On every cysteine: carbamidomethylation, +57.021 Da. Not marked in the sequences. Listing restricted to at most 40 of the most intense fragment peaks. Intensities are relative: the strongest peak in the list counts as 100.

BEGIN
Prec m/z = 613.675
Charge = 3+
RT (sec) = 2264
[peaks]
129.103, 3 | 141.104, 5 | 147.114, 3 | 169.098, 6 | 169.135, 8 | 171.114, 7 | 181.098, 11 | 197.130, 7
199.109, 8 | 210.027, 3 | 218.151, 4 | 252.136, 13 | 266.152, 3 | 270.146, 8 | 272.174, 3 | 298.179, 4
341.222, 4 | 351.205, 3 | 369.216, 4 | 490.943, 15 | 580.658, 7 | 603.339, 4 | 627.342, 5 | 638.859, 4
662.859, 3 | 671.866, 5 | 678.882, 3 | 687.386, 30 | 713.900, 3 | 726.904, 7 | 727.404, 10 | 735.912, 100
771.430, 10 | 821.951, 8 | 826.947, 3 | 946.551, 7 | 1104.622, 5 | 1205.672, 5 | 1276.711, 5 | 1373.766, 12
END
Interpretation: VPTAPPATGTPSRFLQAK [very strong, 99%]
PTMs: none | Calculated monoisotopic mass: 1838.0050 Da | Intensity explained: 88% | Bond coverage: 11 of 17 | Protein match: Kinesin-like protein KIF20B isoform X1 (LOC113499871, A0A7E5W7P1) | Taxon: Trichoplusia ni | Neutral mass: 1838.003 Da
Matched peaks:
m/z 147.114: y1
m/z 218.151: y2
m/z 946.551: y8
m/z 1104.622: y10
m/z 1205.672: y11
m/z 603.339: y11²⁺
m/z 1276.711: y12
m/z 638.859: y12²⁺
m/z 1373.766: y13
m/z 687.386: y13²⁺
m/z 735.912: y14²⁺
m/z 771.430: y15²⁺
m/z 821.951: y16²⁺
m/z 580.658: y17³⁺
m/z 197.130: b2
m/z 298.179: b3
m/z 369.216: b4
m/z 129.103: y1-H2O
m/z 726.904: y14-H2O²⁺
m/z 727.404: y14-NH3²⁺
m/z 351.205: b4-H2O
m/z 169.135: a2
m/z 341.222: a4
m/z 141.104: internal AP-CO
m/z 169.098: internal AP
m/z 171.114: internal PT-CO
m/z 181.098: internal PT-H2O
m/z 199.109: internal PT
m/z 252.136: internal PTA-H2O
m/z 266.152: internal APP
m/z 270.146: internal PTA

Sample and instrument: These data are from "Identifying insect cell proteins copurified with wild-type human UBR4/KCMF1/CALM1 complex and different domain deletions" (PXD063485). Species: Trichoplusia ni. Experimental condition: strain: High Five cells; material: purified recombinant human UBR4/KCMF1/CALM1 complex with copurified insect proteins; extract: HisTrap affinity and size-exclusion purification. The digest was prepared with trypsin. The mass spectrometer used was Orbitrap Exploris 480, with HCD as the fragmentation method.